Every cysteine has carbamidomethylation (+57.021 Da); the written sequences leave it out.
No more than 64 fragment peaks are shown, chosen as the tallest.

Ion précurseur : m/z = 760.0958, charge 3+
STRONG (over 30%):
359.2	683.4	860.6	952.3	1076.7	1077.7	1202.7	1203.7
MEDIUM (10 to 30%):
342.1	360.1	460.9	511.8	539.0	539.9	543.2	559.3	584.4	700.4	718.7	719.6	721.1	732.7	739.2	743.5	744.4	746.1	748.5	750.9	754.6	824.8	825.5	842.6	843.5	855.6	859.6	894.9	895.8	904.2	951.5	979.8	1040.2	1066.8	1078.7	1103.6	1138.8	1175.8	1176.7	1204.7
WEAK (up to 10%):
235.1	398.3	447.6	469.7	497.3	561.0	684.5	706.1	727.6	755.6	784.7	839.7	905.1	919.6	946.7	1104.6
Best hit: RLGASVVATTM(ox)VPHVIASIPDK, 99%
Modified residues: oxidation on M11 | Molecular formula: C100H172N28O30S | Monoisotopic mass: 2277.2515 Da | Precursor error: +6.2 ppm | Intensity explained: 53% | Cleavages seen: 13 of 21 | Protein match: DoxX family protein (H641_02078, U1FE81) | Protein positions: 85-106 | Organism: Cutibacterium granulosum
Ions assigned: 359.2 (y3); 360.1 (y3 iso1); 398.3 (b4); 539.0 (y10(2+)); 559.3 (y5); 584.4 (b6); 683.4 (b7); 684.5 (b7 iso1); 743.5 (y7); 744.4 (y7 iso1); 842.6 (y8); 843.5 (y8 iso1); 855.6 (b9); 860.6 (b17(2+)); 904.2 (b18(2+)); 951.5 (b19-H2O(2+)); 979.8 (y9); 1066.8 (b21(2+)); 1076.7 (y10); 1077.7 (y10 iso1); 1103.6 (b11); 1104.6 (b11 iso1); 1175.8 (y11); 1202.7 (b12); 1203.7 (b12 iso1)

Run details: This sample is of Cutibacterium granulosum DSM 20700 origin. Proteins were digested with trypsin. The instrument in this experiment was Orbitrap Fusion Lumos; ions were fragmented by CID. Low-resolution MS/MS; allow 0.5 m/z on fragment masses.